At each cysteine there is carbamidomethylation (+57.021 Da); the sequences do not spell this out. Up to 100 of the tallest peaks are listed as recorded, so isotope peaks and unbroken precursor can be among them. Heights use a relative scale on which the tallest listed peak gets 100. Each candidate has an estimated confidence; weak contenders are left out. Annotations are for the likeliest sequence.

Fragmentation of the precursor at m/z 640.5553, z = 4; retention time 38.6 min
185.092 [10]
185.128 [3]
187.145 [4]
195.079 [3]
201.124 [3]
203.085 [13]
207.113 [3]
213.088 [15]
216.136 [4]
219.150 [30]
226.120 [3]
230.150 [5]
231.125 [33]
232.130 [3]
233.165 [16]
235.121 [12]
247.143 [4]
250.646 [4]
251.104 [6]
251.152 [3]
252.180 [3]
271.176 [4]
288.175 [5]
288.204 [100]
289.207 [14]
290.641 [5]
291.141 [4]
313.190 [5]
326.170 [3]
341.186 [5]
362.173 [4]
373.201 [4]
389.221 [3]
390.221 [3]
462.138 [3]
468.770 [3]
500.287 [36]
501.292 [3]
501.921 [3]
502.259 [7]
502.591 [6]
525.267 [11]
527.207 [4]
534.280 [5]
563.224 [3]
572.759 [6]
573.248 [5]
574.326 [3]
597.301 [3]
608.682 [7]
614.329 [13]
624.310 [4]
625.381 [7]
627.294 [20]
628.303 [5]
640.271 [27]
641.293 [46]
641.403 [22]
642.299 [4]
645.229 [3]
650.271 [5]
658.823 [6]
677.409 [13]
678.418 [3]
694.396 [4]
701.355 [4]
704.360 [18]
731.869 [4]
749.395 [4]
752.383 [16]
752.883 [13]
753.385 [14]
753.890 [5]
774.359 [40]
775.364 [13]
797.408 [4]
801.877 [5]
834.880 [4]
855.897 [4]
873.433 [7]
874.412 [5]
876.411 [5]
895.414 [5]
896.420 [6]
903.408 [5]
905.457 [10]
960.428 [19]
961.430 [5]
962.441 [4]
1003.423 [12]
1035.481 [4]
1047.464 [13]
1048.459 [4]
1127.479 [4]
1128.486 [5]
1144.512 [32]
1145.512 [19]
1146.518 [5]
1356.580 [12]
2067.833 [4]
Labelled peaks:
| m/z | ion |
|---|---|
| 288.204 | y2 |
| 500.287 | y4 |
| 250.646 | y4 2+ |
| 614.329 | y5 |
| 774.359 | y6 |
| 903.408 | y7 |
| 960.428 | y8 |
| 1047.464 | y9 |
| 1144.512 | y10 |
| 572.759 | y10 2+ |
| 1356.580 | y12 |
| 834.880 | y15 2+ |
| 247.143 | b2 |
| 362.173 | b3 |
| 271.176 | y2-NH3 |
| 597.301 | y5-NH3 |
| 1127.479 | y10-NH3 |
| 873.433 | b7-H2O |
| 874.412 | b7-NH3 |
| 219.150 | a2 |
| 185.092 | int PS |
| 213.088 | int PD |
| 216.136 | int SK |
| 230.150 | int TK |
| 235.121 | int HP |
| 313.190 | int PSK |
| 326.170 | int PDL |
| 341.186 | int KPD |
| 525.267 | int PSKPD |
| 645.229 | int PSGECN |
| 289.207 | y2 M+1 |
| 501.292 | y4 M+1 |
| 775.364 | y6 M+1 |
| 961.430 | y8 M+1 |
| 962.441 | y8 M+2 |
| 1048.459 | y9 M+1 |
| 1128.486 | y10-NH3 M+1 |
| 1145.512 | y10 M+1 |
| 1146.518 | y10 M+2 |
Top hit: VFDYTKHPSKPDPSGECNPDLR (prob. 99%)
Elemental formula: C111H167N31O37S
Calculated mass: 2558.1860 Da
Matched intensity: 51%
Cleavages seen: 12 of 21
Species: Homo sapiens
Stretches of unproven order: V1-F2, Y4-H7, P8-K10, P11-D12, P19-D20, L21-R22

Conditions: organism=Homo sapiens. Experimental condition: material: cultured colon cancer cells; method: Q Exactive LC-MS/MS. The method of fragmentation was HCD.